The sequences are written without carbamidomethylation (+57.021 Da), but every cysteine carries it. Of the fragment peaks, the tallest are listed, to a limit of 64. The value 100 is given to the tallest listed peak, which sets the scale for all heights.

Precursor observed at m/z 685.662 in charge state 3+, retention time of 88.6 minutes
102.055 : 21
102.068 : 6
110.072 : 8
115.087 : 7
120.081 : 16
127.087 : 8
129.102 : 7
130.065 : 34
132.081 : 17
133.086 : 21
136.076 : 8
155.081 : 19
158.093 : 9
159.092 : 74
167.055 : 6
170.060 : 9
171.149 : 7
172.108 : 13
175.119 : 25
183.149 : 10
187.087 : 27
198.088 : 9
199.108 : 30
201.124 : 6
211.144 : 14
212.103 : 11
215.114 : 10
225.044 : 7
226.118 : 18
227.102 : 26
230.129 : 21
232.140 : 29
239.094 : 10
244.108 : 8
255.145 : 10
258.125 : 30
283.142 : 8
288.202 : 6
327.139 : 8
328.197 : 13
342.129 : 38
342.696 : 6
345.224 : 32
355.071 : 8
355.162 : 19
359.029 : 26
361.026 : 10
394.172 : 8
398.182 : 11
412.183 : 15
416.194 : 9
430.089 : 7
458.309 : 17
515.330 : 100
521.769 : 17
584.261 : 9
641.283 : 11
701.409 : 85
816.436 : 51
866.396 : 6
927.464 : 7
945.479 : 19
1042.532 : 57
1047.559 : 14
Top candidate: AWGTWGPGAEPEDWGILGR (prob. 99%)
Modified residues: none
Chemical formula: C95H131N25O27
Matched intensity: 71%
Bond coverage: 11 of 18
Protein match: Apolipoprotein B receptor (APOBR, Q0VD83)
Residues: 262-280
Taxon: Homo sapiens
Order not shown by the fragments: A1-W2, G3-T4, W5-E10
Peak identities:
* 102.055 = Imm-E
* 127.087 = int(GP-CO)
* 155.081 = int(GP)
* 158.093 = y1-NH3
* 159.092 = Imm-W
* 175.119 = y1
* 199.108 = int(EP-CO)
* 212.103 = int(GPG)
* 215.114 = y2-NH3
* 226.118 = int(PGA)
* 227.102 = int(EP)
* 230.129 = a2
* 232.140 = y2
* 244.108 = int(WG)
* 258.125 = b2
* 283.142 = int(GPGA)
* 328.197 = y3-NH3
* 342.129 = int(PED)
* 342.696 = y6-NH3²⁺
* 345.224 = y3
* 355.162 = int(PGAE)
* 398.182 = b4-H2O
* 416.194 = b4
* 458.309 = y4
* 515.330 = y5
* 521.769 = y9²⁺
* 584.261 = b5-H2O
* 641.283 = b6-H2O
* 701.409 = y6
* 816.436 = y7
* 866.396 = b9-H2O
* 927.464 = y8-H2O
* 945.479 = y8
* 1042.532 = y9

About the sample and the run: Sample: Homo sapiens. Conditions of this sample: material: primary macrophages; treatment: uninfected; time: 6 h; extract: phosphopeptide enrichment (iron affinity); method: Q Exactive positive DDA top10 HCD, 110 min gradient. Cleaved with trypsin. Fragmented by HCD.